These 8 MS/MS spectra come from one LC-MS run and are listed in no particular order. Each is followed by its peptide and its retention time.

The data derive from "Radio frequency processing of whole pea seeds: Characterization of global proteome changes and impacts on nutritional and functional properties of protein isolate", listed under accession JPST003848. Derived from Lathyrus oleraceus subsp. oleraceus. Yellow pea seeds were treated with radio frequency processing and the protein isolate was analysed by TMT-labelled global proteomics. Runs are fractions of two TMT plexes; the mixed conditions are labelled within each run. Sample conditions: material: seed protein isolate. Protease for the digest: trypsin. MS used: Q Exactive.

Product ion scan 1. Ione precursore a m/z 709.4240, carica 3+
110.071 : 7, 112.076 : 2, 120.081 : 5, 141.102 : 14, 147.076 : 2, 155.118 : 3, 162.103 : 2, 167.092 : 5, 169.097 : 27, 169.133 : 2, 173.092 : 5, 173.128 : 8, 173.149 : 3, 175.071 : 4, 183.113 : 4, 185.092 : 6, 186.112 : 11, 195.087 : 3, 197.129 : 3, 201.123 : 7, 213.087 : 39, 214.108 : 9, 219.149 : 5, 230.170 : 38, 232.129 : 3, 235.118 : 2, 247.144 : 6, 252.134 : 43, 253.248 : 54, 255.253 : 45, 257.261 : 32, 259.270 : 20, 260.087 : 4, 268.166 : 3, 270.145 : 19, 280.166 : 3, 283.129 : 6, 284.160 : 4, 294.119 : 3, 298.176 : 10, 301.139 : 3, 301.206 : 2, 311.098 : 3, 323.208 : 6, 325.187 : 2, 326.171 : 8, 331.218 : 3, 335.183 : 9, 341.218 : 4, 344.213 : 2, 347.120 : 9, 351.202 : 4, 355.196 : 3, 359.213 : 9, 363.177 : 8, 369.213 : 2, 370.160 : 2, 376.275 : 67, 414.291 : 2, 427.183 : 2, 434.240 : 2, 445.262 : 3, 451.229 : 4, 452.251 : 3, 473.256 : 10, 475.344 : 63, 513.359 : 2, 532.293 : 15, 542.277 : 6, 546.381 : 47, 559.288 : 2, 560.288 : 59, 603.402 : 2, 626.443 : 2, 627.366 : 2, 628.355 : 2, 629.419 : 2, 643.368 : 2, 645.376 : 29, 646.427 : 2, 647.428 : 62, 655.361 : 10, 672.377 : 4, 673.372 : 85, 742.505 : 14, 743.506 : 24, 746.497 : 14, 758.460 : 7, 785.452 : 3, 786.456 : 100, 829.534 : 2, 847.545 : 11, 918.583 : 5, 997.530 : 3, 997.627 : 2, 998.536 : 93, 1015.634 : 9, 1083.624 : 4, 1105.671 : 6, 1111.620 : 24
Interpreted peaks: 376.275: y1 +K[+229.1629], 475.344: y2 +V, 546.381: y3 +A, 647.428: y4 +T, 746.497: y5 +V, 847.545: y6 +T, 918.583: y7 +A, 1015.634: y8 +P, 359.213: b1 +[+229.1629]-E, 473.256: b2 +N, 560.288: b3 +S, 673.372: b4 +I, 786.456: b5 +L, 998.536: b7 +PD, 1111.620: b8 +I, 629.419: y4-H2O, 829.534: y6-H2O, 997.627: y8-H2O, 542.277: b3-H2O, 655.361: b4-H2O, 331.218: a1, 445.262: a2, 532.293: a3, 645.376: a4, 758.460: a5, 1083.624: a8, 141.102: int PA-CO, 169.097: int PA, 173.092: int AT, 173.128: int SI-CO, 183.113: int SI-H2O, 185.092: int PD-CO, 201.123: int SI, 213.087: int PD, 252.134: int PAT-H2O, 270.145: int PAT, 326.171: int LPD, 369.213: int PATV, 230.170: tag ion
Best hit: [+229.1629]-ENSILPDIPATVTAVK[+229.1629]
Match probability: 99%
RT: 73.8 min

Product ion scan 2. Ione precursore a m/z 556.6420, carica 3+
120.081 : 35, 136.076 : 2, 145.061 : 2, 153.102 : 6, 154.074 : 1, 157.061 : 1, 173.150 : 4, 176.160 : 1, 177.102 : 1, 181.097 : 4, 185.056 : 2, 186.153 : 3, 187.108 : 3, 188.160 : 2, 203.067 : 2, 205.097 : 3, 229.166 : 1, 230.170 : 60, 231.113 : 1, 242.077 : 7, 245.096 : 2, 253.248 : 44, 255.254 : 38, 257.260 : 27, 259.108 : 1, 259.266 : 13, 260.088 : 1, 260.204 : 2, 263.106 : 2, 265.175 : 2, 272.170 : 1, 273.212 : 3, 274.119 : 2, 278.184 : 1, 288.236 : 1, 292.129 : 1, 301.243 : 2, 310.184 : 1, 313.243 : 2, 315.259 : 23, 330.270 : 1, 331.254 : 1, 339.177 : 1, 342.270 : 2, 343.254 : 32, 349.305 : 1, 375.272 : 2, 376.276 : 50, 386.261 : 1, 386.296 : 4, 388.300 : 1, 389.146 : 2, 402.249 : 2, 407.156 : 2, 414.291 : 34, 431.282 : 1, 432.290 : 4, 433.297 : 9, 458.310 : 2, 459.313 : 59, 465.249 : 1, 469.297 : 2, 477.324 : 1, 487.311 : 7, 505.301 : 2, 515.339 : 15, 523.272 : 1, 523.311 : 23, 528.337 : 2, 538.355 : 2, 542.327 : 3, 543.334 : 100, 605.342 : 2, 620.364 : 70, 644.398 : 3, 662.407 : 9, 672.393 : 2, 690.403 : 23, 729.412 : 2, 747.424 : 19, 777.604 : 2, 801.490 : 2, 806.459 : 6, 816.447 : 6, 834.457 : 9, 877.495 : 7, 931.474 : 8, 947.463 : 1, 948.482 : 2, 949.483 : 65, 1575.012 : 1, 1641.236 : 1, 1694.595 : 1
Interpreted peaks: 376.276: y1 +K[+229.1629], 523.311: y2 +M[+15.9949], 620.364: y3 +P, 343.254: b1 +[+229.1629]-I, 414.291: b2 +A, 543.334: b3 +E, 690.403: b4 +F, 747.424: b5 +G, 834.457: b6 +S, 949.483: b7 +D, 459.313: y2-CH4SO, 505.301: y2-H2O, 672.393: b4-H2O, 729.412: b5-H2O, 816.447: b6-H2O, 931.474: b7-H2O, 315.259: a1, 386.296: a2, 515.339: a3, 662.407: a4, 806.459: a6, 145.061: int GS, 177.102: int FG-CO, 185.056: int SD-H2O, 203.067: int SD, 205.097: int FG, 242.077: int GSD-H2O, 245.096: int PM[+15.9949], 260.088: int GSD, 274.119: int FGS-H2O, 292.129: int FGS, 407.156: int FGSD, 120.081: F immonium, 230.170: tag ion
Best hit: [+229.1629]-IAEFGSDVPM[+15.9949]K[+229.1629]
Match probability: 99%
RT: 55.0 min

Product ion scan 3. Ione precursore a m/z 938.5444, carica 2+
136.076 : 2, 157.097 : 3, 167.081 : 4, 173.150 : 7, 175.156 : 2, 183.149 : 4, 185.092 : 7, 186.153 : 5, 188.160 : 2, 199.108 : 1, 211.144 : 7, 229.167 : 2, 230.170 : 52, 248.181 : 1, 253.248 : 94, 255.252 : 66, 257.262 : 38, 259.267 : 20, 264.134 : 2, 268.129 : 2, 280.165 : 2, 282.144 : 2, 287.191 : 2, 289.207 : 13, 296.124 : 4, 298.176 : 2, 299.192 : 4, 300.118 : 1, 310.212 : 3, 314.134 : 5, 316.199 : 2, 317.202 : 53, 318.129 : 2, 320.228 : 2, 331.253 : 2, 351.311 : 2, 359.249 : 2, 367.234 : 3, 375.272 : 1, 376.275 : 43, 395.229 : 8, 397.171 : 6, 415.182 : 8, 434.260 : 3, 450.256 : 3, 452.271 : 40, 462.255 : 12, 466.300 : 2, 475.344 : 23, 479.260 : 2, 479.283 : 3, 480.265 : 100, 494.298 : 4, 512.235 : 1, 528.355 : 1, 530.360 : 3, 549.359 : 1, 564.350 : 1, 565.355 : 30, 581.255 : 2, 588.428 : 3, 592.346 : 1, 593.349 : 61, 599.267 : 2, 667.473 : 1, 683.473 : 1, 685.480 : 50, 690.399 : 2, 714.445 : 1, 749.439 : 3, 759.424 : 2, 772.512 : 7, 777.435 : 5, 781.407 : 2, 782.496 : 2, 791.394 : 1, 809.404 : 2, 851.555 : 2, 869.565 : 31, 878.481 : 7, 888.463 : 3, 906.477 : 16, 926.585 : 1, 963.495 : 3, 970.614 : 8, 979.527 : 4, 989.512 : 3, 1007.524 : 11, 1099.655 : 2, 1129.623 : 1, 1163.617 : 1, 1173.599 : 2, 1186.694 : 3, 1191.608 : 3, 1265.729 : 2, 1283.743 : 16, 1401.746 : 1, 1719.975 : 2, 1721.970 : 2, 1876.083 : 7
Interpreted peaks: 376.275: y1 +K[+229.1629], 475.344: y2 +V, 588.428: y3 +L, 685.480: y4 +P, 772.512: y5 +S, 869.565: y6 +P, 970.614: y7 +T, 1099.655: y8 +E, 1186.694: y9 +S, 1283.743: y10 +P, 317.202: b1 +[+229.1629]-S, 480.265: b2 +Y, 593.349: b3 +L, 690.399: b4 +P, 777.435: b5 +S, 906.477: b6 +E, 1007.524: b7 +T, 1191.608: b9 +PS, 1401.746: b11 +PL, 359.249: y1-NH3, 667.473: y4-H2O, 851.555: y6-H2O, 1265.729: y10-H2O, 462.255: b2-H2O, 759.424: b5-H2O, 888.463: b6-H2O, 989.512: b7-H2O, 1173.599: b9-H2O, 289.207: a1, 452.271: a2, 565.355: a3, 749.439: a5, 878.481: a6, 979.527: a7, 1163.617: a9, 1876.083: prec, 157.097: int PS-CO, 167.081: int PS-H2O, 183.149: int LP-CO, 185.092: int PS, 199.108: int TP, 211.144: int LP, 264.134: int PSP-H2O, 280.165: int LPS-H2O, 282.144: int PSP, 296.124: int PSE-H2O, 298.176: int LPS, 300.118: int SET-H2O, 310.212: int PLV, 314.134: int PSE, 318.129: int SET, 395.229: int PSPL, 415.182: int PSET, 494.298: int PSPLV, 512.235: int PSETP, 599.267: int PSETPS, 136.076: Y immonium, 230.170: tag ion
Best hit: [+229.1629]-SYLPSETPSPLVK[+229.1629]
Match probability: 99%
RT: 59.3 min

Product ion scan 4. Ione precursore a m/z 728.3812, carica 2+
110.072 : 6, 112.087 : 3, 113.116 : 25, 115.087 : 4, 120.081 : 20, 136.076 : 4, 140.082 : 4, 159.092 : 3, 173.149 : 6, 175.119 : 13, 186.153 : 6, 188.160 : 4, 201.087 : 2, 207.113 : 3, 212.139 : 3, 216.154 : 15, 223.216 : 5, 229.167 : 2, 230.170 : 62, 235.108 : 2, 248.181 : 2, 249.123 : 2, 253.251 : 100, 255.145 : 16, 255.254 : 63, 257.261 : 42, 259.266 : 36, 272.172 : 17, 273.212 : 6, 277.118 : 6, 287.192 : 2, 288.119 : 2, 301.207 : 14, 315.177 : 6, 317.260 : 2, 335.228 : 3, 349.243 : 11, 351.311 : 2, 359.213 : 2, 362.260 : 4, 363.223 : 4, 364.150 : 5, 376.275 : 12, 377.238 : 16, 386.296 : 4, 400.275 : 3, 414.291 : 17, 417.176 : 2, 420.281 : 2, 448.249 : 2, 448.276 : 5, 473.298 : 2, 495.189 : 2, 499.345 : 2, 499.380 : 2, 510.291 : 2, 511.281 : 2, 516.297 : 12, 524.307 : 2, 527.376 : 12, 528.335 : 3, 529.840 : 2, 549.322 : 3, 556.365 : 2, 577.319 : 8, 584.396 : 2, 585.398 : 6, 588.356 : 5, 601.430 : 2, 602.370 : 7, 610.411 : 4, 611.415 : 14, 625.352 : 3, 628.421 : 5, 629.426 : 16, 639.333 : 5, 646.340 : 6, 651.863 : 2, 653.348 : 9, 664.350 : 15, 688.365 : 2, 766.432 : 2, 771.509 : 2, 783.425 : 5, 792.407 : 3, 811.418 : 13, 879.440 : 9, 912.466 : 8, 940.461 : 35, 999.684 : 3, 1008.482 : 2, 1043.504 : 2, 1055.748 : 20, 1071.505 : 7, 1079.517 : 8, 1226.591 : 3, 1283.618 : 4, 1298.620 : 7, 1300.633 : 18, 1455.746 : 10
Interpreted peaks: 175.119: y1 +R, 272.172: y2 +P, 516.297: y4 +MI, 792.407: y6 +FE, 879.440: y7 +S, 1008.482: y8 +E, 1079.517: y9 +A, 377.238: b1 +[+229.1629]-F, 448.276: b2 +A, 577.319: b3 +E, 664.350: b4 +S, 811.418: b5 +F, 940.461: b6 +E, 1071.505: b7 +M, 255.145: y2-NH3, 646.340: b4-H2O, 349.243: a1, 420.281: a2, 549.322: a3, 783.425: a5, 912.466: a6, 1043.504: a7, 1455.746: prec, 288.119: int AES, 364.150: int ESF, 495.189: int SFEM, 112.087: R-NH3 immonium, 120.081: F immonium, 230.170: tag ion
Best hit: [+229.1629]-FAESFEMIPR
Match probability: 99%
RT: 64.6 min

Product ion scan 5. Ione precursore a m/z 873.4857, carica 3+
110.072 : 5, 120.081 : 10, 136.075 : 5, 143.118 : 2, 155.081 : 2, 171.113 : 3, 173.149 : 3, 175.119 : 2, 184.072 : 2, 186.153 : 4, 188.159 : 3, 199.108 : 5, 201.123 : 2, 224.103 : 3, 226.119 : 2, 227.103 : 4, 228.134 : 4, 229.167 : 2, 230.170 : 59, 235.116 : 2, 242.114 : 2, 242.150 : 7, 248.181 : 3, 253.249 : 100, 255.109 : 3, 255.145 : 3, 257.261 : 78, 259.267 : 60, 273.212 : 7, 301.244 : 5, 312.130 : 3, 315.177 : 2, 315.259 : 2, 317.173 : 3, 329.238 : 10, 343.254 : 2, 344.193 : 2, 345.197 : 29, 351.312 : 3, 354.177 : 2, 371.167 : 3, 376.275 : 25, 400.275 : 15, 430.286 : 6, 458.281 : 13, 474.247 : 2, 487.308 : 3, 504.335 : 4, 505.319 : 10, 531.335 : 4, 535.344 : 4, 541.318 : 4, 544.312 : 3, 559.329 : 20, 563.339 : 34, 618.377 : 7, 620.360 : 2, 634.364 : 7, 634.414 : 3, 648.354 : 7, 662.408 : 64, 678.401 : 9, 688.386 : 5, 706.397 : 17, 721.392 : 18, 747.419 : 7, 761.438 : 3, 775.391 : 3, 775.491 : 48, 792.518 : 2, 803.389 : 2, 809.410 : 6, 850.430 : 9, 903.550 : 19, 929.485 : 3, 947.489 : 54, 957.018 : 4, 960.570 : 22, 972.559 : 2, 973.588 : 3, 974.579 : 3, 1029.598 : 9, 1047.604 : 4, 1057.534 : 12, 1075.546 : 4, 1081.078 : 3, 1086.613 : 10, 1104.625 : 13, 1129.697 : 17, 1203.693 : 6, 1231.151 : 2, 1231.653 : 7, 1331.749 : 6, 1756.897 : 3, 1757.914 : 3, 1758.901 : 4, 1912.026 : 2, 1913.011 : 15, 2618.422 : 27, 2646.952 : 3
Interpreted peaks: 376.275: y1 +K[+229.1629], 505.319: y2 +E, 634.364: y3 +E, 721.392: y4 +S, 850.430: y5 +E, 947.489: y6 +P, 474.247: y6^2, 1075.546: y7 +Q, 329.238: b1 +[+229.1629]-V, 400.275: b2 +A, 563.339: b3 +Y, 662.408: b4 +V, 775.491: b5 +L, 903.550: b6 +Q, 960.570: b7 +G, 1047.604: b8 +S, 1104.625: b9 +G, 1203.693: b10 +V, 1331.749: b12 +AG, 487.308: y2-H2O, 929.485: y6-H2O, 1057.534: y7-H2O, 1029.598: b8-H2O, 1086.613: b9-H2O, 301.244: a1, 535.344: a3, 634.414: a4, 228.134: int GVA, 242.150: int AGI, 136.075: Y immonium, 230.170: tag ion
Best hit: [+229.1629]-VAYVLQGSGVAGIVQPESEEK[+229.1629]
Match probability: 99%
RT: 70.7 min

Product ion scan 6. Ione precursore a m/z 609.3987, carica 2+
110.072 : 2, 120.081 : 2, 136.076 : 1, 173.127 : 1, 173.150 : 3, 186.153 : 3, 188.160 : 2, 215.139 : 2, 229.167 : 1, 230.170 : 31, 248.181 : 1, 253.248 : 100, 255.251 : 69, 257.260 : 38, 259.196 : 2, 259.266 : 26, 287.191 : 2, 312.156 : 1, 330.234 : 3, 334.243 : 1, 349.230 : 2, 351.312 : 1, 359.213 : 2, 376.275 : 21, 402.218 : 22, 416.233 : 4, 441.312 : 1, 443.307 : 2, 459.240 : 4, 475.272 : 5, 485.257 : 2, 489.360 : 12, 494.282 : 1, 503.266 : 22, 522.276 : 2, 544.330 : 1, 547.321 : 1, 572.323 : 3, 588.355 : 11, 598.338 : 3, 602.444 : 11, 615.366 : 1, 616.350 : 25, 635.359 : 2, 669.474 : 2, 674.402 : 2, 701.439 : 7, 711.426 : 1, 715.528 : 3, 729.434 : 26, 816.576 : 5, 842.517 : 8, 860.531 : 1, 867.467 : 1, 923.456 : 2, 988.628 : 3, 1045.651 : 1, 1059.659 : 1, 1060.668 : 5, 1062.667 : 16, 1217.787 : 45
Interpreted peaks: 376.275: y1 +K[+229.1629], 489.360: y2 +I, 602.444: y3 +L, 715.528: y4 +I, 816.576: y5 +T, 287.191: b1 +[+229.1629]-G, 402.218: b2 +D, 503.266: b3 +T, 616.350: b4 +I, 729.434: b5 +L, 842.517: b6 +I, 485.257: b3-H2O, 598.338: b4-H2O, 711.426: b5-H2O, 259.196: a1, 475.272: a3, 588.355: a4, 701.439: a5, 1217.787: prec, 230.170: tag ion
Best hit: [+229.1629]-GDTILIK[+229.1629]
Match probability: 99%
RT: 50.1 min

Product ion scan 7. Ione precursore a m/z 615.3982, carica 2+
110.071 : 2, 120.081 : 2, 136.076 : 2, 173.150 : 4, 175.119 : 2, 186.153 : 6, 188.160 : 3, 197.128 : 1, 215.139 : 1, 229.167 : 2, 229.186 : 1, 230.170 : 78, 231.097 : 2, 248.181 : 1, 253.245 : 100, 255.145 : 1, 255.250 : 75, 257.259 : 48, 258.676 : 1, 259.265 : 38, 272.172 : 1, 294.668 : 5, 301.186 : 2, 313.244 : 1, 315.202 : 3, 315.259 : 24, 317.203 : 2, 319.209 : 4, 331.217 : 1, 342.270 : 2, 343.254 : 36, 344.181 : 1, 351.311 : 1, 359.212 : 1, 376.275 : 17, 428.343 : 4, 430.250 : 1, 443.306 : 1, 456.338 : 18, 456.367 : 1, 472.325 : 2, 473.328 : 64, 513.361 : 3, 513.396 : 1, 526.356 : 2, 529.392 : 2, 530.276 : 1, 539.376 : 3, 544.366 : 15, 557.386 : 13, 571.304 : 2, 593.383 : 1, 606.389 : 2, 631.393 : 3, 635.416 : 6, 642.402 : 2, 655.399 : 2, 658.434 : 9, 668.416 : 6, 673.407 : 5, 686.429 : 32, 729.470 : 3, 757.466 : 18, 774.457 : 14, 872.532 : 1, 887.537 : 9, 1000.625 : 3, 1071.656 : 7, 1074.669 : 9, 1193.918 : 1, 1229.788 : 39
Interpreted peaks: 376.275: y1 +K[+229.1629], 473.328: y2 +P, 544.366: y3 +A, 673.407: y4 +E, 774.457: y5 +T, 887.537: y6 +L, 343.254: b1 +[+229.1629]-L, 456.338: b2 +L, 557.386: b3 +T, 686.429: b4 +E, 757.466: b5 +A, 526.356: y3-H2O, 655.399: y4-H2O, 539.376: b3-H2O, 668.416: b4-H2O, 315.259: a1, 428.343: a2, 529.392: a3, 658.434: a4, 729.470: a5, 606.389: prec-H2O^2, 1229.788: prec, 344.181: int LTE, 230.170: tag ion
Best hit: [+229.1629]-LLTEAPK[+229.1629]
Match probability: 99%
RT: 47.3 min

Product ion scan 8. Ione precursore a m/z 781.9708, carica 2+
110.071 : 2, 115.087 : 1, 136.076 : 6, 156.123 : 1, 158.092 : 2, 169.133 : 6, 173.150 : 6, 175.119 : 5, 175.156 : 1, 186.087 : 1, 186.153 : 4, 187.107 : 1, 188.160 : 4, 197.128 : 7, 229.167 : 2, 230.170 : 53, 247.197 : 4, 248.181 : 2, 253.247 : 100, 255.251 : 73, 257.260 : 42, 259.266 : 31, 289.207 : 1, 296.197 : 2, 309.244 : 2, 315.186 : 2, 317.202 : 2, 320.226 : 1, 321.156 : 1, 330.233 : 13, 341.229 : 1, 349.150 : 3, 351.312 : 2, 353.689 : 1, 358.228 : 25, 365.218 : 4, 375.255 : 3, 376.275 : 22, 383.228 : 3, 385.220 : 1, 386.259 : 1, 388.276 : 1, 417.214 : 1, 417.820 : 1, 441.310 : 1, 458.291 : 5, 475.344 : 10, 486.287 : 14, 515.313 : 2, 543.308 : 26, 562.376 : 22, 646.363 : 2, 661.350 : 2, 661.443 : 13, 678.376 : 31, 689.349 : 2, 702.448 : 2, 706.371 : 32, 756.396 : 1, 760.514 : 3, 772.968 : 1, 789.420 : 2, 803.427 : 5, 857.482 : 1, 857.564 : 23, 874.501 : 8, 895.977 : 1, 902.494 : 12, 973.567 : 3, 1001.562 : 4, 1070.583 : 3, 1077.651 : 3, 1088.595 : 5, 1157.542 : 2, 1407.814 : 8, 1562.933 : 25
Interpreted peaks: 376.275: y1 +K[+229.1629], 475.344: y2 +V, 562.376: y3 +S, 661.443: y4 +V, 760.514: y5 +V, 857.564: y6 +P, 1077.651: y8 +GY, 358.228: b1 +[+229.1629]-Q, 486.287: b2 +Q, 543.308: b3 +G, 706.371: b4 +Y, 803.427: b5 +P, 902.494: b6 +V, 1001.562: b7 +V, 1088.595: b8 +S, 689.349: b4-NH3, 1070.583: b8-H2O, 330.233: a1, 458.291: a2, 515.313: a3, 678.376: a4, 874.501: a6, 973.567: a7, 772.968: prec-H2O^2, 1562.933: prec, 296.197: int PVV, 349.150: int QGY, 383.228: int PVVS, 417.214: int GYPV, 136.076: Y immonium, 230.170: tag ion
Best hit: [+229.1629]-QQGYPVVSVK[+229.1629]
Match probability: 99%
RT: 46.0 min